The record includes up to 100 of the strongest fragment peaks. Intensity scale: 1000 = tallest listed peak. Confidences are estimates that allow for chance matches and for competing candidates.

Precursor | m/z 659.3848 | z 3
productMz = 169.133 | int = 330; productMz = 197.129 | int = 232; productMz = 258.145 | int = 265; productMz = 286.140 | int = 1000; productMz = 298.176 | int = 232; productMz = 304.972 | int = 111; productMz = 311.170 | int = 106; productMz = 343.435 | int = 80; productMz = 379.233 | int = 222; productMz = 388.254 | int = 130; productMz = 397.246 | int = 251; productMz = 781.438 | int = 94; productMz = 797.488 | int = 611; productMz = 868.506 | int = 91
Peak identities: 388.254 -> y3; 797.488 -> y7; 286.140 -> b3; 258.145 -> a3; 169.133 -> int(PV-CO); 197.129 -> int(PV); 298.176 -> int(PVT); 311.170 -> int(PNV); 397.246 -> int(PVTV)
What it could be: {"GDLIPVTVIEAAPNVVLQK": "toss-up"}

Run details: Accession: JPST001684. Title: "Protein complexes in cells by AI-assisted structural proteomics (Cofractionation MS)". Sampled organism(s): Bacillus subtilis subsp. subtilis str. 168. Experimental condition: strain: 168. Proteolysis was carried out with trypsin. The mass spectrometer was Q Exactive.